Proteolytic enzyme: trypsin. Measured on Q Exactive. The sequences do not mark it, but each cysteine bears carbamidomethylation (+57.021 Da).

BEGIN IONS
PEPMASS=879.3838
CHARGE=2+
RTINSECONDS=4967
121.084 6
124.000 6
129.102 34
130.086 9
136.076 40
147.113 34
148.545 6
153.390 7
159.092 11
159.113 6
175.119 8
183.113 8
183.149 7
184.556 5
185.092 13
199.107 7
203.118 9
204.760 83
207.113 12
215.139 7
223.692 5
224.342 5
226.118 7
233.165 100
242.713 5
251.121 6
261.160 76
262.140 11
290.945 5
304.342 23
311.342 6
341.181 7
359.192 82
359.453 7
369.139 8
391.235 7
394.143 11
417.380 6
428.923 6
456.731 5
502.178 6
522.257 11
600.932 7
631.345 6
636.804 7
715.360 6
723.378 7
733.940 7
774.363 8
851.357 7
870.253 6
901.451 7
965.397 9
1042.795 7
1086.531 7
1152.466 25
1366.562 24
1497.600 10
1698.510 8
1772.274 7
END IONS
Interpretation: LFMDVDEEQEYPDK
Confidence: firm
Competing matches: none
Mods: none | Theoretical neutral mass: 1756.7502 Da | Error: +1.6 ppm | Matched intensity: 54% | Bond coverage: 7 of 13 | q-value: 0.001 | Precursor neutral mass: 1756.753 Da | Order not fixed by the main ion series: L1-F2, D4-V5, D6-E10
Fragment annotation: 147.113 y1, 262.140 y2, 359.192 y3, 522.257 y4, 1152.466 y9, 1366.562 y11, 1497.600 y12, 261.160 b2, 129.102 y1-18, 130.086 y1-17, 341.181 y3-18, 233.165 a2, 394.143 int. FMD, 502.178 int. DEEQ, 136.076 Imm-Y